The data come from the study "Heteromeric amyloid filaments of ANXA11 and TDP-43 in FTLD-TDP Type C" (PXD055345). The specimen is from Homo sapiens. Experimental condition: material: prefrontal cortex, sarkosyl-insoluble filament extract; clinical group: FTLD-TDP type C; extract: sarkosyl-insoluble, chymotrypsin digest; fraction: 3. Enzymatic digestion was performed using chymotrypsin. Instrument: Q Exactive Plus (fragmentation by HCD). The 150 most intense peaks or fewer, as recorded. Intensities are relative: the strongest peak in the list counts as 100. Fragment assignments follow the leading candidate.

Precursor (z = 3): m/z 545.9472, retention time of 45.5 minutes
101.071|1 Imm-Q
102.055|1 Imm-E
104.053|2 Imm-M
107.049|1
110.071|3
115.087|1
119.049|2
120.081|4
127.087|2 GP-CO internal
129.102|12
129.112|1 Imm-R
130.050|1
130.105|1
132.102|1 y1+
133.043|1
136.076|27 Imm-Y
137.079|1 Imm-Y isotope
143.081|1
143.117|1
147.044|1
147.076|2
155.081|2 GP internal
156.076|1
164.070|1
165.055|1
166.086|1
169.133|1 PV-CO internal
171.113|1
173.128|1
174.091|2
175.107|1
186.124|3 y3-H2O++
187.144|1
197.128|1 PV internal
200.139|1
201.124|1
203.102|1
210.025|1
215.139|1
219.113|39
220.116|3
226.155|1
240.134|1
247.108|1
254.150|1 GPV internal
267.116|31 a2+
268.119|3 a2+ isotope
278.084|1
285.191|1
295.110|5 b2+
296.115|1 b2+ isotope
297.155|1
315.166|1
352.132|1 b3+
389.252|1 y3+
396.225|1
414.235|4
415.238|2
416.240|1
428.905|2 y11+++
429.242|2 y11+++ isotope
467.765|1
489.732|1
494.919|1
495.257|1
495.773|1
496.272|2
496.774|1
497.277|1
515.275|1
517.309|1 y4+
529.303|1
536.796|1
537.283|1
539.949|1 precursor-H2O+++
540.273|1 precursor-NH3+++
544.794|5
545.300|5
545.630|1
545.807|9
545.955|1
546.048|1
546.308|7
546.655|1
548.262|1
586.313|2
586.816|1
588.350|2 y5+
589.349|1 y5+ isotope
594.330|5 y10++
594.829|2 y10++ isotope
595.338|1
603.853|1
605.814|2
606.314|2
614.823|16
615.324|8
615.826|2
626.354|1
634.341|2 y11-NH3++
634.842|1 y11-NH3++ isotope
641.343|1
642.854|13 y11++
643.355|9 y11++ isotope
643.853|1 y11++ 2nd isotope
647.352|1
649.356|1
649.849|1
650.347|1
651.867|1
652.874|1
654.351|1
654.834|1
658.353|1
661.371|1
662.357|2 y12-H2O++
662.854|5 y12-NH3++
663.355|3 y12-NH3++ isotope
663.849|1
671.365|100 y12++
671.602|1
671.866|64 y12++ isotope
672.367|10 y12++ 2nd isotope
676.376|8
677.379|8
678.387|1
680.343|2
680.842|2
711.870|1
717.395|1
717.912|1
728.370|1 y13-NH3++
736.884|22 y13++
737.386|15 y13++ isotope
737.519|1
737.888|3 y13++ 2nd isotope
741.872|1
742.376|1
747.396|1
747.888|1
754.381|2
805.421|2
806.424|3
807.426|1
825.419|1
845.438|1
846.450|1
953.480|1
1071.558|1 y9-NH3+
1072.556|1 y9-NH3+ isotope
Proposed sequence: YMGPVSRQEAQTRL
P(correct): 99%
Modifications: none
Molecular formula: C69H114N22O22S
Intensity explained: 61%
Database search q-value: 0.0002
Protein: Crk-like protein (CRKL, P46109)
Residues: 15-28